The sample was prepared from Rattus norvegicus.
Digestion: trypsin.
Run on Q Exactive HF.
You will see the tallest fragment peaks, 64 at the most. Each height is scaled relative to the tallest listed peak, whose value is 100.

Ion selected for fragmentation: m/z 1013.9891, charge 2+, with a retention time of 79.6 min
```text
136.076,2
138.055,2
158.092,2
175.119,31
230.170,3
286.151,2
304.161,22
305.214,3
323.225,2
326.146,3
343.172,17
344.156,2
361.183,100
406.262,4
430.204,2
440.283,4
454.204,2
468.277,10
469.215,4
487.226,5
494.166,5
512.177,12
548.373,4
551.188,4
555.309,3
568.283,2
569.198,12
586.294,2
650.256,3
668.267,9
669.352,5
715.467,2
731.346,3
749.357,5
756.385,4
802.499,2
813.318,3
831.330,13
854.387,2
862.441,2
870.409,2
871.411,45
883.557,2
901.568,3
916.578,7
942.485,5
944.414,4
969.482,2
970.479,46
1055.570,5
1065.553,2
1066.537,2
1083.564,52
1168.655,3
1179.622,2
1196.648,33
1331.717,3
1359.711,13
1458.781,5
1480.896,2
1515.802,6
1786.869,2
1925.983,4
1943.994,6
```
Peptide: [+304.2071]-YSNSDVIIYVGC[+47.9847]GER, 90%
Modified residues: a TMTpro tag on the N-terminus and trioxidation on C12 | Elemental formula: C80[13C]7H136N20[15N]2O31S | Precursor mass error: -0.1 ppm | Cleavages seen: 14 of 14 | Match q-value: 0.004 | Species: Rattus norvegicus | Precursor neutral mass: 2025.964 Da | Stretches of unproven order: none
Annotation: 136.08 = imm. Y, 158.09 = y1-NH3, 175.12 = y1, 286.15 = y2-H2O, 304.16 = y2, 305.21 = cleaved tag, 343.17 = y3-H2O, 344.16 = y3-NH3, 361.18 = y3, 440.28 = a1, 468.28 = b1, 494.17 = y4-H2O, 512.18 = y4, 551.19 = y5-H2O, 555.31 = b2, 569.20 = y5, 650.26 = y6-H2O, 668.27 = y6, 669.35 = b3, 756.39 = b4, 813.32 = y7-H2O, 831.33 = y7, 854.39 = b5-NH3, 871.41 = b5, 942.49 = a6, 944.41 = y8, 970.48 = b6, 1055.57 = a7, 1065.55 = b7-H2O, 1066.54 = b7-NH3, 1083.56 = b7, 1168.66 = a8, 1179.62 = b8-NH3, 1196.65 = b8, 1331.72 = a9, 1359.71 = b9, 1458.78 = b10, 1515.80 = b11